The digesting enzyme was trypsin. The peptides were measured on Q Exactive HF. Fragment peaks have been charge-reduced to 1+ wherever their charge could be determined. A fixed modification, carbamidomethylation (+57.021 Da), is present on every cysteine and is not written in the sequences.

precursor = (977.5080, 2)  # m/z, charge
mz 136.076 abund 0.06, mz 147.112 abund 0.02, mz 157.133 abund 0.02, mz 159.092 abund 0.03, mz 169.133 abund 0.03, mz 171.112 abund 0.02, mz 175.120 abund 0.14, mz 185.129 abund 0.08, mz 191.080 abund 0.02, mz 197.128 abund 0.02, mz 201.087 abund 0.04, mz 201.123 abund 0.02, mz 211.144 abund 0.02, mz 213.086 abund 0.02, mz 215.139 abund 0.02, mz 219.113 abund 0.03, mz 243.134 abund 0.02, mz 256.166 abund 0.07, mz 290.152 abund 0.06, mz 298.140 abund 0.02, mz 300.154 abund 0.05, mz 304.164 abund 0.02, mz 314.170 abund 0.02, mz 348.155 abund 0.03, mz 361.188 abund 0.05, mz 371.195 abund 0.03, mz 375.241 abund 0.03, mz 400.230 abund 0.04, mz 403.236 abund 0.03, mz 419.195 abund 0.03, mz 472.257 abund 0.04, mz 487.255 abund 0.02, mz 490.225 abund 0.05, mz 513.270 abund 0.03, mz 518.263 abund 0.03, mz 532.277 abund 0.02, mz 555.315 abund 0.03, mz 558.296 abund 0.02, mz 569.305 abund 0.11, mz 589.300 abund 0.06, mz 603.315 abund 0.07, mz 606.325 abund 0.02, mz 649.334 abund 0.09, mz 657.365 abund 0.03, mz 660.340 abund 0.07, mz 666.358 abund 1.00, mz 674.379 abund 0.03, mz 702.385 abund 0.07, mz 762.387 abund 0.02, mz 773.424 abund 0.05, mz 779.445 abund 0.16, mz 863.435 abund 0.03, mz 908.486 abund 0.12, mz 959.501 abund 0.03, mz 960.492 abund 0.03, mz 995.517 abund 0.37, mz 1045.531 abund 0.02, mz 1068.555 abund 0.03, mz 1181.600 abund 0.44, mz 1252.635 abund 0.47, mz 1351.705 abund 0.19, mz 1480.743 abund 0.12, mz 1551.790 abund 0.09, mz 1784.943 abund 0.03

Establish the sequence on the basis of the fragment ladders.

The 2+ precursor ion, m/z 977.5080, has neutral mass 1953.001 Da.

y ladder, starting at 19.018 for water plus a proton, read from the C-terminus:
y1 175.120: +156.102 = R
y2 304.164: +129.044 = E
y4 472.257: +168.093 = tentatively A + P, order unknown
y5 569.305: +97.048 = P
y6 666.358: +97.053 = P
y7 779.445: +113.087 = L/I
y8 908.486: +129.041 = E
y9 995.517: +87.031 = S
y10 1181.600: +186.083 = W
y11 1252.635: +71.035 = A
y12 1351.705: +99.070 = V
y13 1480.743: +129.038 = E
y14 1551.790: +71.047 = A
The last y ion falls 402.22 short of MH+, which corresponds to an open gap

The b ladder begins at 1.007 (a proton) and is read from the N-terminus:
b2 185.129: +184.122 = tentatively A + L/I, order unknown
b3 256.166: +71.037 = A
b4 403.236: +147.070 = F
b6 603.315: +200.079 = tentatively A + E, order unknown
b7 702.385: +99.070 = V
b8 773.424: +71.039 = A
b9 959.501: +186.077 = W

Together the steps give [184.122 Da]AFAEVAWSELPP[168.093 Da]ER, with each open stretch written as its mass. Each L may be isoleucine.

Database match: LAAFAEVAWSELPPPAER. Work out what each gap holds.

Gap 184.122 -> LA (184.121)
Gap 168.093 -> PA (168.090)
The peptide's calculated mass is 1953.000 Da.

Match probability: 0.99
Peak identities: 175.120 y1+ | 304.164 y2+ | 472.257 y4+ | 569.305 y5+ | 666.358 y6+ | 779.445 y7+ | 908.486 y8+ | 995.517 y9+ | 1181.600 y10+ | 1252.635 y11+ | 1351.705 y12+ | 1480.743 y13+ | 1551.790 y14+ | 185.129 b2+ | 256.166 b3+ | 403.236 b4+ | 603.315 b6+ | 702.385 b7+ | 773.424 b8+ | 959.501 b9+ | 649.334 y6-NH3+ | 157.133 a2+ | 375.241 a4+ | 171.112 VA internal | 201.087 AE internal | 211.144 LP internal | 215.139 EL-CO internal | 219.113 AF internal | 243.134 EL internal | 290.152 AAF internal | 298.140 PAE internal | 300.154 AEV internal | 348.155 FAE internal | 361.188 AAFA internal | 371.195 AEVA internal | 419.195 AFAE internal | 159.092 immonium W